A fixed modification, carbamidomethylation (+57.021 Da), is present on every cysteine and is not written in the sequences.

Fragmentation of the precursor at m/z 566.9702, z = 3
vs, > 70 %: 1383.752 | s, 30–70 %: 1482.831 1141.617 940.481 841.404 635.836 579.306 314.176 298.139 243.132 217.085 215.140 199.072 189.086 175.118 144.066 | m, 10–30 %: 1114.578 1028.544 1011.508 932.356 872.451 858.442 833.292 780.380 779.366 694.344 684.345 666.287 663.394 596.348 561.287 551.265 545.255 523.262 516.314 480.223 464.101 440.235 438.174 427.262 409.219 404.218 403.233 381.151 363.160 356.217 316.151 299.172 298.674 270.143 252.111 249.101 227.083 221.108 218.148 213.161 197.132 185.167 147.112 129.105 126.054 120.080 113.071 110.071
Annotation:
175.118 → y1+ +R
596.348 → y4+ +QHR
298.674 → y4++
858.442 → y6+ +FD
1028.544 → y8+ +AV
1141.617 → y9+ +L
635.836 → y10++ +E
1383.752 → y11+ +L
1482.831 → y12+ +V
217.085 → b2+ +DT
316.151 → b3+ +V
579.306 → y4-NH3+
694.344 → y5-NH3+
841.404 → y6-NH3+
940.481 → y7-NH3+
1011.508 → y8-NH3+
199.072 → b2-H2O+
298.139 → b3-H2O+
189.086 → a2+
561.287 → precursor-NH3+++
185.167 → VL-CO internal
213.161 → VL internal
356.217 → LEL internal
381.151 → DQH internal
110.071 → immonium H
120.080 → immonium F
Ranked matches:
#1 DTVLELAVFDQHRR [99%]
Formula: C74H119N23O23
Theoretical neutral mass: 1697.8849 Da
Bond coverage: 8 of 13
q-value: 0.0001
Protein match: Nucleoporin 210 like (NUP210L, G1T214)
Species: Oryctolagus cuniculus
Precursor neutral mass: 1697.889 Da
Residues the ladder does not order: D1-T2, A7-V8, F9-D10, Q11-R13

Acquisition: This sample is of Oryctolagus cuniculus cuniculus origin. Pooled sperm membrane protein extracts resolved by 1D SDS-PAGE, 5 gel slices in-gel trypsin digested; nanoLC C18 30-min gradient on TripleTOF 5600, data-dependent acquisition for SWATH spectral library. Experimental condition: strain: paternal line R; material: spermatozoa. The proteins underwent trypsin digestion. The measurements were made on TripleTOF 5600.